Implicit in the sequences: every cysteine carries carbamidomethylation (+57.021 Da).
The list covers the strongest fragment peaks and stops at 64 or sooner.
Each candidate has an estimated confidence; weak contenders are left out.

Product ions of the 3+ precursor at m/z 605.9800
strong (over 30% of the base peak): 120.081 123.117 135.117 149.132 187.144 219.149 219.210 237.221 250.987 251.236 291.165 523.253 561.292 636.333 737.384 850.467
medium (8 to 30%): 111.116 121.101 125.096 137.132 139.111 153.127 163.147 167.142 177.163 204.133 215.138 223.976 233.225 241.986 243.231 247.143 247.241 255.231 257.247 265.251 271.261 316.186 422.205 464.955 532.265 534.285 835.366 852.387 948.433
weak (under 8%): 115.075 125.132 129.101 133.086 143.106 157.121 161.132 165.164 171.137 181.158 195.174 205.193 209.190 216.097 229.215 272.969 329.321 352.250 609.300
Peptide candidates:
* FVNTFNELITITMSGK at M+1	fair
* FVNTFN(+0.98)ELITITMSGK	speculative
Protein's organism: Homo sapiens; Observed mass: 1814.918 Da (M+1 peak)
Ions assigned under the best match: imm(F) (120.081) | y1-H2O (129.101) | y2 (204.133) | a2 (219.149) | b2 (247.143) | y3 (291.165) | int TIT (316.186) | y4 (422.205) | y5 (523.253) | b5 (609.300) | y6 (636.333) | y7 (737.384) | b7-NH3 (835.366) | y8 (850.467) | b7 (852.387) | b8-NH3 (948.433)

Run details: The sample was taken from Homo sapiens. The proteins had been digested by trypsin. Spectra were acquired by HCD fragmentation.